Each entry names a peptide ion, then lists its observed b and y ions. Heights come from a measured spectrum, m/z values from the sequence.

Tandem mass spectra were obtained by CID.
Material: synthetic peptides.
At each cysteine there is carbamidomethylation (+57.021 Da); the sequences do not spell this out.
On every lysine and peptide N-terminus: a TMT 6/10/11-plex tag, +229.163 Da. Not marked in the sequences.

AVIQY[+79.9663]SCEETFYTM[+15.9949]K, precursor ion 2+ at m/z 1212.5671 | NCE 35
376.276 7 y1
400.276 15 b2
513.360 17 b3
523.311 3 y2
624.359 8 y3
641.418 14 b4
727.331 2 y9 2+
770.847 2 y10 2+
787.422 10 y4
884.448 17 b5
892.362 1 y11 2+
934.491 9 y5
956.391 2 y12 2+
971.480 14 b6
1012.933 2 y13 2+
1035.538 10 y6
1062.467 2 y14 2+
1131.511 62 b7
1164.581 100 y7
1260.553 10 b8
1293.623 3 y8
1389.596 16 b9
1453.654 5 y9
1490.644 3 b10
1540.686 10 y10
1637.712 4 b11
1783.716 6 y11
1800.775 8 b12
1911.774 1 y12

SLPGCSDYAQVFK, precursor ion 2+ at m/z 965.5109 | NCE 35
317.202 25 b1
376.276 31 y1
430.286 61 b2
523.344 50 y2
527.339 1 b3
584.361 5 b4
622.413 21 y3
744.391 11 b5
750.471 36 y4
807.413 7 y12 2+
821.508 23 y5
831.423 4 b6
946.450 79 b7
984.572 68 y6
1099.599 7 y7
1109.513 11 b8
1180.551 13 b9
1186.631 9 y8
1308.609 18 b10
1346.661 5 y9
1403.683 8 y10
1407.678 22 b11
1500.735 100 y11
1554.746 15 b12
1613.819 11 y12

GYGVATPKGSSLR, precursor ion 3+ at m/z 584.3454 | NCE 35
175.119 13 y1
188.121 1 y3 2+
231.637 1 y4 2+
287.192 9 b1
288.203 4 y2
375.235 3 y3
438.777 1 y6 2+
450.255 15 b2
462.267 4 y4
487.303 53 y7 2+
507.276 25 b3
519.289 15 y5
537.827 31 y8 2+
573.346 26 y9 2+
606.345 47 b4
616.874 22 b8 2+
622.880 10 y10 2+
645.385 12 b9 2+
651.391 37 y11 2+
677.382 53 b5
688.901 34 b10 2+
732.417 100 b11 2+
778.430 40 b6
788.959 74 b12 2+
876.546 4 y6
973.599 25 y7
1074.647 4 y8
1145.684 6 y9

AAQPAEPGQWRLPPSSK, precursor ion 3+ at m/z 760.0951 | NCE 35
301.207 6 b1
372.244 11 b2
376.276 3 y1
463.308 2 y2
500.303 24 b3
550.340 2 y3
597.356 1 b4
600.359 2 y8 2+
647.393 7 y4
664.388 1 y9 2+
668.393 5 b5
692.899 2 y10 2+
711.378 19 b11 2+
741.425 100 y11 2+
744.445 28 y5
767.920 2 b12 2+
797.435 37 b6
805.946 3 y12 2+
816.446 2 b13 2+
841.465 3 y13 2+
857.529 7 y6
889.991 59 y14 2+
951.510 2 b8
954.020 4 y15 2+
989.539 14 y16 2+
1079.568 3 b9
1327.768 2 y9
1481.843 3 y11

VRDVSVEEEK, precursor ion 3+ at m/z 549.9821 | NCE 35
243.174 3 b2 2+
300.687 25 b3 2+
329.239 2 b1
350.221 3 b4 2+
376.276 29 y1
382.205 1 y4 2+
393.737 8 b5 2+
431.740 2 y5 2+
443.271 8 b6 2+
475.256 4 y6 2+
485.340 2 b2
505.318 23 y2
507.793 100 b7 2+
524.790 8 y7 2+
572.314 18 b8 2+
582.303 1 y8 2+
600.367 4 b3
634.361 21 y3
636.835 11 b9 2+
660.354 4 y9 2+
699.435 1 b4
763.404 13 y4
786.467 2 b5
862.472 3 y5
885.536 3 b6
949.504 1 y6
1014.578 2 b7
1048.572 4 y7

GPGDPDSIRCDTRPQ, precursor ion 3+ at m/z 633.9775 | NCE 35
244.129 1 y2
501.278 22 y4
556.293 51 b4
566.780 15 y9 2+
672.820 100 y11 2+
700.327 30 b11 2+
768.373 8 b6
776.336 1 y6
807.370 1 y14 2+